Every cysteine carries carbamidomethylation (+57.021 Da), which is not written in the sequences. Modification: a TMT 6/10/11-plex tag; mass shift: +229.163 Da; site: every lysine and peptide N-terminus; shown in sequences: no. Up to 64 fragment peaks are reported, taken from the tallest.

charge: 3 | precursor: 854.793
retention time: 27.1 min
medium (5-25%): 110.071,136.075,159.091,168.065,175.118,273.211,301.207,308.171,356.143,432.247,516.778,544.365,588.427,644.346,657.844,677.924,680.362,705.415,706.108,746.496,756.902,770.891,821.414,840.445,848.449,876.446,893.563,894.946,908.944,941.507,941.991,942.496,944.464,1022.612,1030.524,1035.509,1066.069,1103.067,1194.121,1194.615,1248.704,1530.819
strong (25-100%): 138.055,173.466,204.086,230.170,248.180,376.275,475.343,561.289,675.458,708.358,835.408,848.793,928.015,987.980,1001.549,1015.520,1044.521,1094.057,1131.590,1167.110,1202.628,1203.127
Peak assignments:
y1 +K: 376.28
y2 +V: 475.34
y3 +L: 588.43
y4 +S: 675.46
y5 +A: 746.50
y6 +F: 893.56
y7 +E: 1022.61
y9 +PE: 1248.70
y12 +PGQ: 1530.82
y15^2 +PAR: 928.02
y16^2 +F: 1001.55
y17^2 +E: 1066.07
y18^2 +M: 1131.59
b1 +A: 301.21
b2 +M: 432.25
b3 +E: 561.29
b4 +F: 708.36
b6 +PA: 876.45
b7^2 +R: 516.78
b10^2 +PGQ: 657.84
b12^2 +PE: 770.89
b13^2 +E: 835.41
b14^2 +F: 908.94
b15^2 +A: 944.46
b16^2 +S: 987.98
b17^2 +L: 1044.52
b18^2 +V: 1094.06
b7-17: 1015.52
b17-18^2: 1035.51
a1: 273.21
a4: 680.36
a6: 848.45
prec-18^3: 848.79
int(PEE): 356.14
whole tag: 230.17
Ranking:
- AMEFPARPGQPEEFASLVK [near certain, 99%]
Elemental formula: C111[13C]8H186N26[15N]2O32S; Calculated mass: 2561.3718 Da; Intensity explained: 62%; Backbone bonds with an ion: 14 of 18; Protein match: Ketoreductase domain-containing protein (CTHT_0073890, G0SHZ1); Protein positions: 218-236; Protein's organism: Chaetomium thermophilum; Order taken from the database: P5-A6, P8-Q10, P11-E12

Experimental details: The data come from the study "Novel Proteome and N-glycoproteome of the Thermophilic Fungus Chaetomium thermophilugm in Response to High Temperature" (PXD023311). Source organism: Thermochaetoides thermophila. Digestion protease: trypsin. The instrument in this experiment was Q Exactive Plus; ions were fragmented by HCD.